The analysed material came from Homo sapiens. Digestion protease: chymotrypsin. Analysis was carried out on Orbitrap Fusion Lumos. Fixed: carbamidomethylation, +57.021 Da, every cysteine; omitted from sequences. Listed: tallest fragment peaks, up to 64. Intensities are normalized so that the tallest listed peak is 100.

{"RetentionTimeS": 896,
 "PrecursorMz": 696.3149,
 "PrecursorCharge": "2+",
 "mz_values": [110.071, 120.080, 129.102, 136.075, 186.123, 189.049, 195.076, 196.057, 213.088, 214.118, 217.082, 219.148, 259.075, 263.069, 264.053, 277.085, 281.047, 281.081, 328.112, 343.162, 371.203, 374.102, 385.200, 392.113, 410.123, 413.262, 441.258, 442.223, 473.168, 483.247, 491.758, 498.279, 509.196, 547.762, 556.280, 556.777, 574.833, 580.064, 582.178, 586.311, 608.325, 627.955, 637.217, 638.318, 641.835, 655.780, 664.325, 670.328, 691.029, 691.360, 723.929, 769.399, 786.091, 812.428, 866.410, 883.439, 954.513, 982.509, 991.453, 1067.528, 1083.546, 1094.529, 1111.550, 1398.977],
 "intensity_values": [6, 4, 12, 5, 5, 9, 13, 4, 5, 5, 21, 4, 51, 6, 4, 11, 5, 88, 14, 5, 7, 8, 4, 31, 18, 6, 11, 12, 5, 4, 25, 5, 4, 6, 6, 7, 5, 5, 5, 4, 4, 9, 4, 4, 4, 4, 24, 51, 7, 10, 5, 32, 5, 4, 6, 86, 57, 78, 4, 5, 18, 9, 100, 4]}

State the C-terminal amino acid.
D = aspartate.

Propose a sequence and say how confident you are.
RGQVGGDVNVEM[+15.9949]D
P(correct): 99%

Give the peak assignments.
281.081 = y2 +M[+15.9949]D, 410.123 = y3 +E, 509.196 = y4 +V, 441.258 = b4, 498.279 = b5 +G, 670.328 = b7 +GD, 769.399 = b8 +V, 385.200 = b8++, 883.439 = b9 +N, 442.223 = b9++, 982.509 = b10 +V, 491.758 = b10++, 1111.550 = b11 +E, 556.280 = b11++, 217.082 = y2-CH4SO, 263.069 = y2-H2O, 392.113 = y3-H2O, 866.410 = b9-NH3, 483.247 = b10-NH3++, 1094.529 = b11-NH3, 547.762 = b11-NH3++, 413.262 = a4, 954.513 = a10, 186.123 = int(VN-CO), 214.118 = int(VN), 259.075 = int(EM[+15.9949]-H2O), 277.085 = int(EM[+15.9949]), 343.162 = int(NVE), 556.777 = b11++ 13C

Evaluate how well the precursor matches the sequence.
Taking 696.3146 as the calculated m/z, the error equals +0.4 ppm.

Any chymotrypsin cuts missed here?
It has none.

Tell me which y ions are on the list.
y2, y3 and y4.

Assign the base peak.
Identity of m/z 1111.550: b11 - the first 11 residues (RGQVGGDVNVE), charge 1+.